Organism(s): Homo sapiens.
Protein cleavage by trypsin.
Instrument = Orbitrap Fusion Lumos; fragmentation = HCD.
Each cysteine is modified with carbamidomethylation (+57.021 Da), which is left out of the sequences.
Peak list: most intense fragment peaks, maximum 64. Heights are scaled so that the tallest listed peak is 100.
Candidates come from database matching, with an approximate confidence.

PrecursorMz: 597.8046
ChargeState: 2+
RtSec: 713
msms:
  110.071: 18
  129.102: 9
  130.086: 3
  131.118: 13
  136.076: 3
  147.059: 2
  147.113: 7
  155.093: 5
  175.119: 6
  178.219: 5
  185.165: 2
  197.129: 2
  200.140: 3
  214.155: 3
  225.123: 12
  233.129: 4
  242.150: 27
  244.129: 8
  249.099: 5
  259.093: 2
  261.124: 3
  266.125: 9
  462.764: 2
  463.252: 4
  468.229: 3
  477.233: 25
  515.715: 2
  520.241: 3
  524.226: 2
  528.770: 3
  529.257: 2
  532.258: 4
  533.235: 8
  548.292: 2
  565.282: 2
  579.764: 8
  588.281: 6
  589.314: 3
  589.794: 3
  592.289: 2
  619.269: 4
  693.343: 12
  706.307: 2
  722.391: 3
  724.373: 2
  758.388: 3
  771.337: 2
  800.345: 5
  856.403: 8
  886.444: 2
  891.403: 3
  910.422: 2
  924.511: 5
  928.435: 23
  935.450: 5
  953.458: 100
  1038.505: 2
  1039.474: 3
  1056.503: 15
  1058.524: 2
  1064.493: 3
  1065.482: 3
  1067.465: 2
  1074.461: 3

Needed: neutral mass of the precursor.
Take the m/z, subtract 1.00728, multiply what remains by 2, and you get 1193.595 Da.

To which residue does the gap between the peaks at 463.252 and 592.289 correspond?
The gap is 129.037, which matches glutamate (E), residue mass 129.043.

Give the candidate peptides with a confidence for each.
IQPYTEQSTK [99%]

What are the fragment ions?
129.102: y1-H2O; 130.086: y1-NH3; 136.076: Imm-Y; 147.113: y1; 214.155: a2; 225.123: b2-NH3; 233.129: internal-PY-CO; 242.150: b2; 261.124: internal-PY; 463.252: y4; 468.229: y8-H2O^2; 477.233: y8^2; 532.258: y9-H2O^2; 592.289: y5; 619.269: internal-PYTEQ; 693.343: y6; 706.307: internal-PYTEQS; 856.403: y7; 935.450: y8-H2O; 953.458: y8; 1064.493: y9-NH3

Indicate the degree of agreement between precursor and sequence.
By calculation the m/z is 597.8037, which means an error of +1.5 ppm.

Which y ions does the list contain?
y1, y4, y5, y6, y7 and y8.

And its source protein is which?
Dyslexia-associated protein KIAA0319-like protein (KIAA0319L, Q8IZA0), residues 831 to 840.

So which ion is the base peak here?
At m/z 953.458: y8, corresponding to the last 8 residues (PYTEQSTK), charge 1+.